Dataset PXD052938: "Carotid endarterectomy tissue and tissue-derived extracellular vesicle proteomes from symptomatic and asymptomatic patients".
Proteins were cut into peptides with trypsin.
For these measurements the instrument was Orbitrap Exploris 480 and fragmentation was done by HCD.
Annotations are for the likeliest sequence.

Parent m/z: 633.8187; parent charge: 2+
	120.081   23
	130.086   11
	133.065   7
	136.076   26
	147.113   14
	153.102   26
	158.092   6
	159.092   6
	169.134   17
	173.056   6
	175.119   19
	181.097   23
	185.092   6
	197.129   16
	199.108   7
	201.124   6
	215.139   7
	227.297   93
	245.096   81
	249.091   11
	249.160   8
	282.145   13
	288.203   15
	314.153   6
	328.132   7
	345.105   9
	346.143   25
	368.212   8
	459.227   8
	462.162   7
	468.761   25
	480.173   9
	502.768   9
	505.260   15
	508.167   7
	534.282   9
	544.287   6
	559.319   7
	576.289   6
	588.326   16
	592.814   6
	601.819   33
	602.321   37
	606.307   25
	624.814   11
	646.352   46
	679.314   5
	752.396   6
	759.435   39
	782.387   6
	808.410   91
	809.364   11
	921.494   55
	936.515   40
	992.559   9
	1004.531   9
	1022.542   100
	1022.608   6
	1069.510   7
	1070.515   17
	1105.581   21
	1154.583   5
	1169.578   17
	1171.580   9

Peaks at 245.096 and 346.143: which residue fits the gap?
The gap is 101.047, which matches threonine (T), residue mass 101.048.

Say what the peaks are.
y(1) 175.12
y(2) 288.20
y(4) 588.33
y(6) 808.41
y(7) 921.49
y(8) 1022.54
y(9) 1169.58
b(2) 245.10
b(3) 346.14
b(4) 459.23
b(6) 679.31
y(1)-NH3 158.09
y(8)-H2O 1004.53
y(8)-H2O 2+ 502.77
y(9)-CH4SO 1105.58
y(9)-H2O 2+ 576.29
b(2)-CH4SO 181.10
b(3)-CH4SO 282.15
b(3)-H2O 328.13
p-CH4SO 2+ 601.82
p-H2O 2+ 624.81
int(TL-H2O) 197.13
int(TL) 215.14
int(M(ox)T) 249.09
Imm-Y 136.08
Imm-W 159.09
p-CH4SO 2+ 13C 602.32

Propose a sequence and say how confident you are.
PM(ox)TLGYWNIR
Probability correct: 99%

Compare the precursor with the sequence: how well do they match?
Error +0.1 ppm vs. calculated m/z 633.8186.

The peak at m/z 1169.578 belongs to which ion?
Ion: y(9). m/z: 1169.578. Corresponds to the last 9 residues (MTLGYWNIR), charge 1+.

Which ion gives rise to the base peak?
m/z 1022.542 is due to y(8), that is, the last 8 residues (TLGYWNIR), charge 1+.